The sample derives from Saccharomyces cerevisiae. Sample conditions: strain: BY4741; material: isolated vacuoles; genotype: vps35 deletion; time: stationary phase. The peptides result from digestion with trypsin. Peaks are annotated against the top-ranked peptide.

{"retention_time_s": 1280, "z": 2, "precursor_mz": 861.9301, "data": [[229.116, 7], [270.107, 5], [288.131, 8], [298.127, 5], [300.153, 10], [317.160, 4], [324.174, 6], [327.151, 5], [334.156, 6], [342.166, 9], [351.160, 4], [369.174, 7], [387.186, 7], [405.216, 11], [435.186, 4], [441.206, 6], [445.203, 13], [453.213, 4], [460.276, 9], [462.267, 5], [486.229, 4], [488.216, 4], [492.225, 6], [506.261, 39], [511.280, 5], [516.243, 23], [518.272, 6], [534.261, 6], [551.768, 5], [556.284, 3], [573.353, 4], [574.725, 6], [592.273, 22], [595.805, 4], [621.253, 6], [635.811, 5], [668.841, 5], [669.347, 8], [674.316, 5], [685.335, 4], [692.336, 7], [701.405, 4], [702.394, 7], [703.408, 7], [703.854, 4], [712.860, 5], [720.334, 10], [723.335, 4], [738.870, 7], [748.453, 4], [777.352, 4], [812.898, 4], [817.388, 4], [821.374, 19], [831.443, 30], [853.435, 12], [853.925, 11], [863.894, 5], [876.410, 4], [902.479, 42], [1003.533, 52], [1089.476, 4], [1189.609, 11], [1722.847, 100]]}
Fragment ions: 460.28 y4, 573.35 y5 +I, 702.39 y6 +E, 831.44 y7 +E, 902.48 y8 +A, 1003.53 y9 +T, 1189.61 y10 +W, 668.84 y11 2+ +F, 229.12 b2 +VE, 300.15 b3 +A, 387.19 b4 +S, 534.26 b5 +F, 720.33 b6 +W, 821.37 b7 +T, 703.85 y12-NH3 2+, 738.87 y13-H2O 2+, 369.17 b4-H2O, 516.24 b5-H2O, 506.26 a5, 692.34 a6, 853.44 p-NH3 2+, 1722.85 p, 288.13 internal WT, 334.16 internal FW, 435.19 internal EASF, 488.22 internal WTAE, 492.23 internal ASFW, 669.35 y11 2+ M+1, 703.41 y6 M+1, 853.93 p-NH3 2+ M+1
Potential peptides:
  VEASFWTAEEIELAK 99%
PTMs: none
Elemental formula: C79H119N17O26
Error: -3.2 ppm
Intensity explained: 71%
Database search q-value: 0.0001
From protein: Ribonucleoside-diphosphate reductase small chain 2 (RNR4, P49723)